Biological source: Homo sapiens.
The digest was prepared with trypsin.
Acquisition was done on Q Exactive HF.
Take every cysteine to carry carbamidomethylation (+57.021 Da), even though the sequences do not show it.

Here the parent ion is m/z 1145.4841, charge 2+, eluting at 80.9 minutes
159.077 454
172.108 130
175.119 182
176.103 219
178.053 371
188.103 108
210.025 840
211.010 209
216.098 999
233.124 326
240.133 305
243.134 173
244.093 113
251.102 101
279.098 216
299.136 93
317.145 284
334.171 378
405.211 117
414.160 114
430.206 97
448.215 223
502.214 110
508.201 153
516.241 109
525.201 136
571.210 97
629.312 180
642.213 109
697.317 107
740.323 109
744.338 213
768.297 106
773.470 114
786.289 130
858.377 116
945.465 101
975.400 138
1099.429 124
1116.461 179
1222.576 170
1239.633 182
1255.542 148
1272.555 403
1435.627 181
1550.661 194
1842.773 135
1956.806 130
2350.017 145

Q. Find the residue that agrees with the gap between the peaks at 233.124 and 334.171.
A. The difference is 101.047, which corresponds to threonine (T), residue mass 101.048.

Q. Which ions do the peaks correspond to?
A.
216.098 y2-NH3
159.077 y1-NH3
1272.555 b11
334.171 y3
233.124 y2
317.145 y3-NH3
448.215 y4
176.103 y1
279.098 internal-YD
744.338 b6
1550.661 b13
1435.627 b12
629.312 b5
1116.461 b9
243.134 b2
508.201 internal-YENT
1255.542 b11-NH3
1842.773 b15
1956.806 b16
1099.429 b9-NH3
858.377 b7
244.093 internal-NE
502.214 internal-EKED
740.323 y6
251.102 internal-YD-CO
430.206 y4-H2O

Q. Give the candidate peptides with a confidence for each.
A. LEEKEDNEEGVYDYENTGR[+0.9840] - 0.90

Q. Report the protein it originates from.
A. Filaggrin (FLG, P20930), residues 204 to 222.

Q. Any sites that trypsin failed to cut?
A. The chain stayed uncut after K4, which makes 1.

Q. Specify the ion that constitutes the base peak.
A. The ion y2-NH3 gives the peak at m/z 216.098; it corresponds to the last 2 residues (GR), charge 1+ after loss of ammonia.